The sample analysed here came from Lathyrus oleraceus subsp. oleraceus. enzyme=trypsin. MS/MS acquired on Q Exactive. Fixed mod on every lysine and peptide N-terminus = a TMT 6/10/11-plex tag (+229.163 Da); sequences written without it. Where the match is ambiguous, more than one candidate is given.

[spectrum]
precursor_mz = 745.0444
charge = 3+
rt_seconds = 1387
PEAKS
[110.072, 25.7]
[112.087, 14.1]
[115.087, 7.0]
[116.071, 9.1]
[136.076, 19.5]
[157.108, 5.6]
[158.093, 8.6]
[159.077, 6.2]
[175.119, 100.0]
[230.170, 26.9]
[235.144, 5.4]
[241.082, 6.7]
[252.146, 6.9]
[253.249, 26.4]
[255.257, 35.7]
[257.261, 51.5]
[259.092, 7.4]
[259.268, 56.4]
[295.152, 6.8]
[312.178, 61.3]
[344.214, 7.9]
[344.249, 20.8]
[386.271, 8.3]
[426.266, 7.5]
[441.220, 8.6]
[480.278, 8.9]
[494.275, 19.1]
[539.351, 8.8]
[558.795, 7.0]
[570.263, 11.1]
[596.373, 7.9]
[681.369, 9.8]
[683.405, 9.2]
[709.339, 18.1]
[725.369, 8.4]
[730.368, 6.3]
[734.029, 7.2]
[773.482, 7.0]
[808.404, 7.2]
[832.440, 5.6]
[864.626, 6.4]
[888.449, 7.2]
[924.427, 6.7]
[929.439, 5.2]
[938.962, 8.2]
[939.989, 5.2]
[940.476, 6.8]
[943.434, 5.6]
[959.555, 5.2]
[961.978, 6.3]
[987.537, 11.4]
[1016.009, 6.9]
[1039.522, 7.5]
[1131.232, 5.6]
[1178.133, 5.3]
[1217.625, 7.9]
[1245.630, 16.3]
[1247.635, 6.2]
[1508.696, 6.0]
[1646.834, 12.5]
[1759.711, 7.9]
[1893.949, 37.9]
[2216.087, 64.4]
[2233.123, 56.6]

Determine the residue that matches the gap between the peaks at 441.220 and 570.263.
The gap equals 129.043 and corresponds to glutamate (E), which has a residue mass of 129.043.

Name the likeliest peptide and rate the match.
RGIGSTGEEEYVREEHR, 0.99

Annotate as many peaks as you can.
y1 +R 175.119, y2 +H 312.178, y3 +E 441.220, y4 +E 570.263, y16++ 924.427, b1 +R 386.271, b8 987.537, b8++ 494.275, b9++ +E 558.795, b10 +E 1245.630, b13++ +YVR 832.440, y1-H2O 157.108, y1-NH3 158.093, y2-NH3 295.152, y5-NH3 709.339, y6-NH3 808.404, b2-NH3 426.266, b3-NH3 539.351, b4-NH3 596.373, b5-NH3 683.405, b13-NH3 1646.834, b14-NH3++ 888.449, a10 1217.625, parent 2233.123, imm. H 110.072, imm. R-NH3 112.087, imm. Y 136.076, tag ion 230.170

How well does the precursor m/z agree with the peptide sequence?
That is an error of +1.2 ppm, since the calculated m/z is 745.0435.

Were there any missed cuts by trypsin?
Number missed: 2, directly after R1 and R13.

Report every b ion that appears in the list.
b1, b8, b9, b10 and b13.